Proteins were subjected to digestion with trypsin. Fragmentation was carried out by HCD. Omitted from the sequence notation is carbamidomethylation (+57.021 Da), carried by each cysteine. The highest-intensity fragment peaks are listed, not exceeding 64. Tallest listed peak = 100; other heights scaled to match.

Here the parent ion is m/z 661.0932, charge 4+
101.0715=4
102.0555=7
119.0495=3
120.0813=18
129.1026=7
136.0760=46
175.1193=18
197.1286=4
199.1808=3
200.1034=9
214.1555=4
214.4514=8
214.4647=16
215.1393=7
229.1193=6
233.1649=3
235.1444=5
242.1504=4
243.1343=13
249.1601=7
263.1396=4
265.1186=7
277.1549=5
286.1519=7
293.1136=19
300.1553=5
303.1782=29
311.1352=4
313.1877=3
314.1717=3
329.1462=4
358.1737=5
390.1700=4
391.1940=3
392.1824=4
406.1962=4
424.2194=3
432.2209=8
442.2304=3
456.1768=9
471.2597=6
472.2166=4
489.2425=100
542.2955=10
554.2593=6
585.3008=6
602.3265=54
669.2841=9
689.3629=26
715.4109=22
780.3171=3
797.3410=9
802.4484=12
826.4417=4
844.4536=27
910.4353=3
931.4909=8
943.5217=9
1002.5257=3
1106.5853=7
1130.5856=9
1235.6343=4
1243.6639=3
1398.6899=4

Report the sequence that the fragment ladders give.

The precursor ion (m/z 661.0932, charge 4+) has a neutral mass of 2640.344 Da.

Reading from the C-terminal end, the y series starts at water plus a proton (19.018):
y1 175.1193: +156.1015 = R
y2 303.1782: +128.0589 = Q
y3 432.2209: +129.0427 = E
y4 489.2425: +57.0216 = G
y5 602.3265: +113.0840 = L/I
y6 715.4109: +113.0844 = L/I
y7 844.4536: +129.0427 = E
y8 943.5217: +99.0681 = V
y9 1106.5853: +163.0636 = Y
y10 1235.6343: +129.0490 = E
y11 1398.6899: +163.0556 = Y
From the final y ion to the full peptide (MH+): 1242.66 = an open gap

b ions in order from the N-terminus, measured from a proton (1.007):
b? 358.1737: +357.1664 = an open gap
b? 471.2597: +113.0860 = L/I
b? 542.2955: +71.0358 = A
b? 689.3629: +147.0674 = F
b? 802.4484: +113.0855 = L/I
b? 931.4909: +129.0425 = E
b? 1002.5257: +71.0348 = A
b? 1130.5856: +128.0599 = Q
b? 1243.6639: +113.0783 = L/I

Sequence with mass gaps: [357.1664]LAFLEAQLYEYVELLGEQR. Mass does not tell L from I, so L stands for either.

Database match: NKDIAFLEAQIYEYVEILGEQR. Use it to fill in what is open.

- NKD: calculated 357.165, observed 357.1664
Whole peptide: calculated 2640.344 Da, measured 2640.344.

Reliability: 0.99
Matched peaks:
mz,ion
175.1193,y1
303.1782,y2
432.2209,y3
489.2425,y4
602.3265,y5
715.4109,y6
844.4536,y7
943.5217,y8
1106.5853,y9
1235.6343,y10
1398.6899,y11
358.1737,b3
471.2597,b4
542.2955,b5
689.3629,b6
802.4484,b7
931.4909,b8
1002.5257,b9
1130.5856,b10
1243.6639,b11
286.1519,y2-NH3
472.2166,y4-NH3
585.3008,y5-NH3
826.4417,y7-H2O
263.1396,b5-NH3^2
200.1034,internal AQ
214.1555,internal QI-CO
215.1393,internal LE-CO
229.1193,internal DI
242.1504,internal QI
243.1343,internal LE
249.1601,internal IY-CO
265.1186,internal YE-CO
277.1549,internal IY
293.1136,internal YE
300.1553,internal DIA
311.1352,internal EAQ-H2O
313.1877,internal AQI
314.1717,internal LEA
329.1462,internal EAQ
392.1824,internal EYV
406.1962,internal IYE
442.2304,internal LEAQ
456.1768,internal YEY
101.0715,Imm-Q
102.0555,Imm-E
120.0813,Imm-F
136.0760,Imm-Y